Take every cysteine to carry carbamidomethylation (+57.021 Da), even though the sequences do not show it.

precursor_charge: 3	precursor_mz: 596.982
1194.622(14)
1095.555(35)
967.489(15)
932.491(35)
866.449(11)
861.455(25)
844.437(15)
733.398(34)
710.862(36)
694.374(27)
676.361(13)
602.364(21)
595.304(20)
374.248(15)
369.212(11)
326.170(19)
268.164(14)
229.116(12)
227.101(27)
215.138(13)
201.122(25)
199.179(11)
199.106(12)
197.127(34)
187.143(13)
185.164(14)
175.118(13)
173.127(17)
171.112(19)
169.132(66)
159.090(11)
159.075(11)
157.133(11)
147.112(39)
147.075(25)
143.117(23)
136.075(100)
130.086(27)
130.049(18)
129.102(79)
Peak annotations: y1+ +K at 147.112, y3+ +RA at 374.248, y5+ +ID at 602.364, y6+ +M at 733.398, y7+ +Q at 861.455, y8+ +A at 932.491, y9+ +Y at 1095.555, y10+ +V at 1194.622, y12++ +PE at 710.862, b2+ +PV at 197.127, b3+ +A at 268.164, b4+ +T at 369.212, b6+ +PE at 595.304, b7+ +V at 694.374, y1-H2O+ at 129.102, y1-NH3+ at 130.086, y2-NH3+ at 201.122, y7-NH3+ at 844.437, b7-H2O+ at 676.361, a2+ at 169.132, VA-CO internal at 143.117, VA internal at 171.112, TP internal at 199.106, PE internal at 227.101, EV internal at 229.116, PEV internal at 326.170, Imm-Y at 136.075
Proposed peptides: {"PVATPEVYAQMIDRAK": "65%", "PVATPEVYAQMLDRAK": "35%"}
The sequence fits with Ile and with Leu.

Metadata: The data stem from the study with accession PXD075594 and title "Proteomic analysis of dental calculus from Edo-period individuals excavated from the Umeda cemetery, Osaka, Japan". The sample: organism: Homo sapiens; material: dental calculus (archaeological). Proteolytic enzyme: trypsin. The fragmentation method was HCD, and the measurements were made on Q Exactive Plus.